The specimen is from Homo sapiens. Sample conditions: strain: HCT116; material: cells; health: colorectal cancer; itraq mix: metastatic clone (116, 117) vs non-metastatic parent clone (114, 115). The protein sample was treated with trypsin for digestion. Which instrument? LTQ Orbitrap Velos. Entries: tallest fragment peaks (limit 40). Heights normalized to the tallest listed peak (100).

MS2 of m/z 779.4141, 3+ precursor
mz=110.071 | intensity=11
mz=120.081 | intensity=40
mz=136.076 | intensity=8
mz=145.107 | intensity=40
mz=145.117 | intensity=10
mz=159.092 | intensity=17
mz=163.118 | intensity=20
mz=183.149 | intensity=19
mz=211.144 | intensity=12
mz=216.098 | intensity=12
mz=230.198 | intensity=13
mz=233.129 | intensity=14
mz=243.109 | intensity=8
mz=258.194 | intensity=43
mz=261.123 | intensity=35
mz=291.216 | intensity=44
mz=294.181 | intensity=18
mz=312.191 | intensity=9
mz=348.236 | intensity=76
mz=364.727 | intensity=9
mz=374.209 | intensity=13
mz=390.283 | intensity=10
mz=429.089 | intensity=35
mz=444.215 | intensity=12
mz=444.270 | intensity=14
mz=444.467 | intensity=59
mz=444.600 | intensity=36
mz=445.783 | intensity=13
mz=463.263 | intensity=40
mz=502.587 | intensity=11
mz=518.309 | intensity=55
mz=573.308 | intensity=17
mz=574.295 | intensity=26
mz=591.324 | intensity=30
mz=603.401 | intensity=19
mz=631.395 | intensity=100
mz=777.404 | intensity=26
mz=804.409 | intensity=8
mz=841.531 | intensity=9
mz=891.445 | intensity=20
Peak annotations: y1+ +K[+144.1021] 291.22; y2+ +G 348.24; y3+ +D 463.26; y4+ +Q 591.32; y5+ +W 777.40; y6+ +N 891.45; b1+ +[+144.1021]-I 258.19; b3+ +PY 518.31; b4+ +L 631.40; b6+ +PI 841.53; y4-H2O+ 573.31; y4-NH3+ 574.30; a1+ 230.20; a4+ 603.40; internal LP-CO 183.15; internal LP 211.14; internal TN 216.10; internal PY-CO 233.13; internal NQ 243.11; internal PY 261.12; internal PIT-H2O 294.18; internal PIT 312.19; internal PYL 374.21; imm. F 120.08; imm. Y 136.08; imm. W 159.09
Best match: [+144.1021]-IPYLPITNFNQNWQDGK[+144.1021]
Certainty: firm, 99%
PTMs: an iTRAQ 4-plex tag on the N-terminus and an iTRAQ 4-plex tag on K17 | Calculated monoisotopic mass: 2335.2205 Da | Error: +0.0 ppm | Backbone bonds with an ion: 10 of 16 | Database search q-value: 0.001 | Residues the ladder does not order: P2-Y3, P5-I6, T7-Q11